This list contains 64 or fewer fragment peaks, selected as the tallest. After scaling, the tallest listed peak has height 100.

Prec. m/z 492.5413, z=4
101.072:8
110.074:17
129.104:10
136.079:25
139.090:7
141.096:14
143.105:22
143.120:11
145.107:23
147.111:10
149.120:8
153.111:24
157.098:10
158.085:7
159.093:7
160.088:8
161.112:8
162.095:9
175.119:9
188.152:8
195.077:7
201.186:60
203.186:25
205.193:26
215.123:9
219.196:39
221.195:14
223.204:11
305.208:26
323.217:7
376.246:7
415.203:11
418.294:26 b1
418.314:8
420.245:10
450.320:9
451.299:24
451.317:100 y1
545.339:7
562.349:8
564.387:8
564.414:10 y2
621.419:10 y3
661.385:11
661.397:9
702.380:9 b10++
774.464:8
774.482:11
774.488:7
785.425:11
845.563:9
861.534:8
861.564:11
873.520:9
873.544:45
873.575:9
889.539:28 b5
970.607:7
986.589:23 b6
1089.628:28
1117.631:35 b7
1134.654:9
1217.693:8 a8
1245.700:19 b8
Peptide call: (itraq8)-ISVREPMQTGIK(itraq8) 99%
PTMs: an iTRAQ 8-plex tag on the N-terminus and an iTRAQ 8-plex tag on K12 | Chemical formula: C72[13C]14H151N23[15N]2O24S | Calculated mass: 1966.1495 Da | Precursor error: -6.8 ppm | Explained intensity: 26% | Protein: ATP synthase subunit alpha (ATP5F1A, A0ABI7YD11) | Residues: 183-194 | Neutral mass: 1966.136 Da | Order taken from the database: S2-E5

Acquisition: Sampled organism(s): Felis catus. Conditions of this sample: time: 7 days post-infection. The digest was prepared with trypsin. Spectra from TripleTOF 5600.